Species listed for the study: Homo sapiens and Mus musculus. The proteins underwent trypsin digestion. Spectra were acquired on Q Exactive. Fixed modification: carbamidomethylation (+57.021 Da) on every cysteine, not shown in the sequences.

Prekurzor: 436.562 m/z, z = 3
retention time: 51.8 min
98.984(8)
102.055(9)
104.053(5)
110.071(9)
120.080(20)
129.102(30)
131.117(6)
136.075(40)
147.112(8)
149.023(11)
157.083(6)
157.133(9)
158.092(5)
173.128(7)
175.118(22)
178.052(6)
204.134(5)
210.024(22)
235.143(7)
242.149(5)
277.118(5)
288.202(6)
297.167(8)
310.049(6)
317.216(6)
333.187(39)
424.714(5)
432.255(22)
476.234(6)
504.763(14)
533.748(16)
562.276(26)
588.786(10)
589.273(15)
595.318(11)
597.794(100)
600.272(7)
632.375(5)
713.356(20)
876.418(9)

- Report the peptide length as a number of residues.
  Residues: 12.

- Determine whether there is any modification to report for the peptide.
  Nope.

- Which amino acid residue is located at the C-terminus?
  R, arginine.

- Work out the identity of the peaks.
  102.055 Imm-E; 136.075 Imm-Y; 157.133 a2; 158.092 y1-NH3; 175.118 y1; 333.187 y3; 432.255 y4; 504.763 y9²⁺; 562.276 y10²⁺; 588.786 y11-H2O²⁺; 595.318 y5; 597.794 y11²⁺; 713.356 b7; 876.418 b8

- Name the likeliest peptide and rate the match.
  {"IADRGAEYVSAR": "almost certain, 99%"}

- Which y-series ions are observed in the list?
  y1, y3, y4, y5, y9, y10 and y11.

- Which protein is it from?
  Splicing factor 3B subunit 1 (SF3B1, O75533, Homo sapiens), residues 1042 to 1053; the same sequence is also encoded elsewhere (other genes: 1).